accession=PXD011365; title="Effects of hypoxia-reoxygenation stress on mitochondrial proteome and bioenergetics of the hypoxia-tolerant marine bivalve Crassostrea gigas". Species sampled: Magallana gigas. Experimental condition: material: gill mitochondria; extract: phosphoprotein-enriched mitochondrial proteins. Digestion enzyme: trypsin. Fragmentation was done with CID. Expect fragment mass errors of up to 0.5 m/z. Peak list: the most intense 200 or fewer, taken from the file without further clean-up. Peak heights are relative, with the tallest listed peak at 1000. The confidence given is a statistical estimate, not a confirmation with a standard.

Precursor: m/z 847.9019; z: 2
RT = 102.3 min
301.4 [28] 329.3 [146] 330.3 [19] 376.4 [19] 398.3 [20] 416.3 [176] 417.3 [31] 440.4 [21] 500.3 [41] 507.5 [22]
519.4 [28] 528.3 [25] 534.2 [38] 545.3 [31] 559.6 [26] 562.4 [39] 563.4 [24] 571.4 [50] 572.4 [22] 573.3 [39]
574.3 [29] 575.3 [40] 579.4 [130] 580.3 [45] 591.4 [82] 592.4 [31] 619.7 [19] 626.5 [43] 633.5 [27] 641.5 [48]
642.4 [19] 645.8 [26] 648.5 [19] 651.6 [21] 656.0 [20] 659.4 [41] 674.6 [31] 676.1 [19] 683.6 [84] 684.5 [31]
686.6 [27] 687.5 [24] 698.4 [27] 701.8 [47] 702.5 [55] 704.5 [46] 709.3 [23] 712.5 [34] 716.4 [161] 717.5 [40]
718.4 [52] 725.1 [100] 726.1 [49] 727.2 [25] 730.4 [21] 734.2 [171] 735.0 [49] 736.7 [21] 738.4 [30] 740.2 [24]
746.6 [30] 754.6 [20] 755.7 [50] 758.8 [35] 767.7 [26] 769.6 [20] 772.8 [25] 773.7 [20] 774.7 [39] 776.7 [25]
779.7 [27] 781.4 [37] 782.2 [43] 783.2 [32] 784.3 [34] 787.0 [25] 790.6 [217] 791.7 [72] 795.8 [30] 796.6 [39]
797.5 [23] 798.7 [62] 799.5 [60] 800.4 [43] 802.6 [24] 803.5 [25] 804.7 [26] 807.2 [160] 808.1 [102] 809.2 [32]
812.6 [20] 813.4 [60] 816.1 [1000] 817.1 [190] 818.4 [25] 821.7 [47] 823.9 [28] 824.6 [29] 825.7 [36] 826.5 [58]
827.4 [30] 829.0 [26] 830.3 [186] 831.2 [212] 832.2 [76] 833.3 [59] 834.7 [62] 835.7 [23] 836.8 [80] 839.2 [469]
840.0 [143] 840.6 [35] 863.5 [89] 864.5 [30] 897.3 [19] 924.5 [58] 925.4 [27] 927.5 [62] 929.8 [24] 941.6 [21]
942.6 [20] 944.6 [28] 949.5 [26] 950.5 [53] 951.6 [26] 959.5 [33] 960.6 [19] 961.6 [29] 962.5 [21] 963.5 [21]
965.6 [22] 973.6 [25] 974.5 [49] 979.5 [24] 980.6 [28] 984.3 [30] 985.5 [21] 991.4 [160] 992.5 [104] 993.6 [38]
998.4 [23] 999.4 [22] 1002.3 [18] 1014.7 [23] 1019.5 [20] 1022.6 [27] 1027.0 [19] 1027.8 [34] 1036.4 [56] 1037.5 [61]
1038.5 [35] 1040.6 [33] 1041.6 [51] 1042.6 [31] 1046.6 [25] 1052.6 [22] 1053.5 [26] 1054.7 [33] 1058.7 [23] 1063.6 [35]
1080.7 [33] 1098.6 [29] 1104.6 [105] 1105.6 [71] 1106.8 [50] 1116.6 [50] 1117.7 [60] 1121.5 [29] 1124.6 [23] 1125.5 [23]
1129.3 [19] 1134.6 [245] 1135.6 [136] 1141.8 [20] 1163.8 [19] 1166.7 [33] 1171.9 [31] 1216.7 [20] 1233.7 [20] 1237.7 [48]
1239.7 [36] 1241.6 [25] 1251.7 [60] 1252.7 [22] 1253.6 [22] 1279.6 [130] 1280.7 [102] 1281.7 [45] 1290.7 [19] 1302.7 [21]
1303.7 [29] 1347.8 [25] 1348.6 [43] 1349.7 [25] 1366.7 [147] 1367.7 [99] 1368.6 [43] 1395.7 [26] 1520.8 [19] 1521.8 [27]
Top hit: DLTNFIQM(ox)HYSPGR
Confidence in the match: secure, 99%
Mods: oxidation on M8; Calculated monoisotopic mass: 1693.7882 Da; Cleavages seen: 10 of 13; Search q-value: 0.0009; Precursor neutral mass: 1693.789 Da
Ions assigned: y3 329.3 | y4 416.3 | y5 579.4 | y6 716.4 | y7 863.5 | y8 991.4 | y9 1104.6 | y11^2 683.6 | y12^2 734.2 | y13^2 790.6 | b5 591.4 | b6 704.5 | b8 979.5 | b9 1116.6 | b10 1279.6 | b11 1366.7 | y4-H2O 398.3 | y5-NH3 562.4 | y6-H2O 698.4 | y10-H2O 1233.7 | y12-H2O^2 725.1 | b5-H2O 573.3 | b8-H2O 961.6 | b9-H2O 1098.6 | parent-H2O^2 839.2 | y4 isotope 417.3 | y5 isotope 580.3 | b5 isotope 592.4 | y6 isotope 717.5 | y7 isotope 864.5 | y8 isotope 992.5 | y9 isotope 1105.6 | b10 isotope 1280.7 | b11 isotope 1367.7